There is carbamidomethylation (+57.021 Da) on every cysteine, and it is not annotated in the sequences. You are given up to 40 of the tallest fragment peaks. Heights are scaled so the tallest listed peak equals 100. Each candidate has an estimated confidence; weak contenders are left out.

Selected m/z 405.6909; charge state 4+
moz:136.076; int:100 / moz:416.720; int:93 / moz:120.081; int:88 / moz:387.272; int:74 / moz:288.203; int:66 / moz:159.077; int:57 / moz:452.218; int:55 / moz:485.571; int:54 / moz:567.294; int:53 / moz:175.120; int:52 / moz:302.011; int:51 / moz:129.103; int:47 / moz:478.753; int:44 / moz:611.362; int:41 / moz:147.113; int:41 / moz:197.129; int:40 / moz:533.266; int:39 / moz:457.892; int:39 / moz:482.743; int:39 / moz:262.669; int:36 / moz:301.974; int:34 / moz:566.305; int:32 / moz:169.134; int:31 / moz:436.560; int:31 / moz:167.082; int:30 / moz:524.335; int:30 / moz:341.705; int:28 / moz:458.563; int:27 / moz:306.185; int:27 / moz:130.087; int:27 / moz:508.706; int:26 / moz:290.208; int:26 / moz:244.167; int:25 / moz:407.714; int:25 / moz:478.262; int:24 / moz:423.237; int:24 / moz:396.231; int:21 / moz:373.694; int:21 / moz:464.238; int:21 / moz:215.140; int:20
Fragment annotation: 175.120 [y1 +R], 288.203 [y2 +L], 387.272 [y3 +V], 524.335 [y4 +H], 262.669 [y4^2], 611.362 [y5 +S], 306.185 [y5^2], 341.705 [y6^2 +A], 423.237 [y7^2 +Y], 457.892 [y11^3], 478.262 [y8-H2O^2], 478.753 [y8-NH3^2], 136.076 [imm. Y]
What it could be: {"TM(ox)M(ox)NHQYASHVLR": 0.98}
PTMs: oxidation on M2 and oxidation on M3
Mass error: +0.0 ppm
Matched intensity: 36%
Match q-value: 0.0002
Observed mass: 1618.734 Da
Residues whose order the peaks leave open: T1-M2, M3-Q6

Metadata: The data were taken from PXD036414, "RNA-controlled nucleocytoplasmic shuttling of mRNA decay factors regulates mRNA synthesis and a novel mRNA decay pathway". organism=Saccharomyces cerevisiae. Recorded for this sample: treatment: anti-FLAG pull-down (bait Xrn1-FLAG); extract: SDS-PAGE in-gel tryptic digest. Proteolysis: trypsin. Spectra from Q Exactive, fragmentation method HCD.